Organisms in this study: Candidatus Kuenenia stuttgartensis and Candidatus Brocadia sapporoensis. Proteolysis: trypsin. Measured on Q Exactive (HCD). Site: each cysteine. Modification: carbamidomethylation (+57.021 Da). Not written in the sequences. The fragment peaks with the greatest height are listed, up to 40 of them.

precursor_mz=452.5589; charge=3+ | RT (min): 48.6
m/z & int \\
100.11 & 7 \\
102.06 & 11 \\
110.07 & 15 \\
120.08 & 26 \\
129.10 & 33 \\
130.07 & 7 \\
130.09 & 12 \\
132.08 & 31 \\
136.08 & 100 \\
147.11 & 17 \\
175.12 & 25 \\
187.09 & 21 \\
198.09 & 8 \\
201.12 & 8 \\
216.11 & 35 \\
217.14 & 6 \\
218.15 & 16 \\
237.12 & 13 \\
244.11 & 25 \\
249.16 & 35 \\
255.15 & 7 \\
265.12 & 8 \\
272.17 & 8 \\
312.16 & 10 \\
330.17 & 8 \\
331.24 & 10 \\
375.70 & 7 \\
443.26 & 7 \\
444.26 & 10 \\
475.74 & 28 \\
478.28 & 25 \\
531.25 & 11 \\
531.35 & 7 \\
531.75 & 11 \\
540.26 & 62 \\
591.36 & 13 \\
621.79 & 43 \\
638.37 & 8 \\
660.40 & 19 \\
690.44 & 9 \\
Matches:
  LYEAELSANAPR + a sodium ion in place of a proton (+21.982 Da) (site open) (0.35)
Precursor neutral mass: 1354.655 Da
Matched peaks: 175.12 -> y1 +R, 272.17 -> y2 +P, 475.74 -> y9++, 540.26 -> y10++ +E, 621.79 -> y11++ +Y, 255.15 -> y2-NH3, 531.25 -> y10-H2O++, 249.16 -> a2, 201.12 -> LS internal, 237.12 -> E[+21.9819]L-CO internal, 265.12 -> E[+21.9819]L internal, 102.06 -> imm. E, 136.08 -> imm. Y, 531.75 -> y10-H2O++ iso1